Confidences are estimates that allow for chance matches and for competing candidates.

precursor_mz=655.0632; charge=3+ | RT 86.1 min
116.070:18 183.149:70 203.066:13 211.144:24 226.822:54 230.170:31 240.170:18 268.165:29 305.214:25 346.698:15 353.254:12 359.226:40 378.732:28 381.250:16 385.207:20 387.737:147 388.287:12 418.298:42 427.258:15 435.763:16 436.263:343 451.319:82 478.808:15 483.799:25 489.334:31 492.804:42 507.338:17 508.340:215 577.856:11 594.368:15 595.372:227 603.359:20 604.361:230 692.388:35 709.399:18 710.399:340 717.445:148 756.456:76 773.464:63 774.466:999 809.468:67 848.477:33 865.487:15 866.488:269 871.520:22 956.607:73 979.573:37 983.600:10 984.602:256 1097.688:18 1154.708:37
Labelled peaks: 774.466 [b5]; 710.399 [y4]; 866.488 [y6]; 984.602 [b7]; 604.361 [b3]; 595.372 [y3]; 508.340 [y2]; 717.445 [b4]; 451.319 [y1]; 756.456 [b5-18]; 956.607 [a7]; 183.149 [internal PL-28]; 809.468 [y5]; 418.298 [b1]; 979.573 [y7]; 1154.708 [b9]; 692.388 [y4-18]; 848.477 [y6-18]; 489.334 [b2]; 268.165 [internal LGP]; 305.214 [intact tag]; 211.144 [internal PL]; 871.520 [b6]; 385.207 [internal IGVD]; 1097.688 [b8]; 381.250 [internal LGPL]; 346.698 [y4-18^2]; 203.066 [internal DS]
Suggested sequence: (+304.21)-LADLGPLIGVDSGK(+304.21) - firm, 99%
Mods: a TMTpro tag on the N-terminus and a TMTpro tag on K14
Formula: C76[13C]14H153N17[15N]4O26
Calculated mass: 1962.1647 Da
Precursor mass error: +1.6 ppm
Matched intensity: 78%
Bonds covered: 13 of 13
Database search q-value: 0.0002
Order not fixed by the main ion series: none

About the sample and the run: The digestion used trypsin. The experiment used Orbitrap Fusion Lumos as its mass spectrometer.